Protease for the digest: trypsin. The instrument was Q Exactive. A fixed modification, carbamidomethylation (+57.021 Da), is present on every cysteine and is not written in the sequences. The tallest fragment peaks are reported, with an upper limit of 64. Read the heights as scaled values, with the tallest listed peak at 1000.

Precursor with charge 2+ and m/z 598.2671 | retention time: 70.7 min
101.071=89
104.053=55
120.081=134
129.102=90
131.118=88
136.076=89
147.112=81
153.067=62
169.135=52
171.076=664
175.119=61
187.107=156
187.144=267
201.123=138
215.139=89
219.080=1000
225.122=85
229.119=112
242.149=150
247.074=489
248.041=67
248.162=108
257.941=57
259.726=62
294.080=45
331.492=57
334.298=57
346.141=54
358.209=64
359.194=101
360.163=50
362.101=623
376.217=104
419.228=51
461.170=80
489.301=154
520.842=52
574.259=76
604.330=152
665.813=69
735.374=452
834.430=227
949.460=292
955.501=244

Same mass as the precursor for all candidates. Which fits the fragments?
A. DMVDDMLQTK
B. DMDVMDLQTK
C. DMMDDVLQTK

It is B, DMDVMDLQTK. b and y ions matched: 9 for A, 11 for B and 6 for C.

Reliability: very high, 99%
What each peak is:
y1 147.112
y2 248.162
y3 376.217
y4 489.301
y5 604.330
y6 735.374
y7 834.430
y8 949.460
b2 247.074
b3 362.101
b4 461.170
y1-H2O 129.102
y3-H2O 358.209
y3-NH3 359.194
a2 219.080
DL-CO internal 201.123
DL internal 229.119
LQ internal 242.149
MDV internal 346.141
imm Q 101.071
imm M 104.053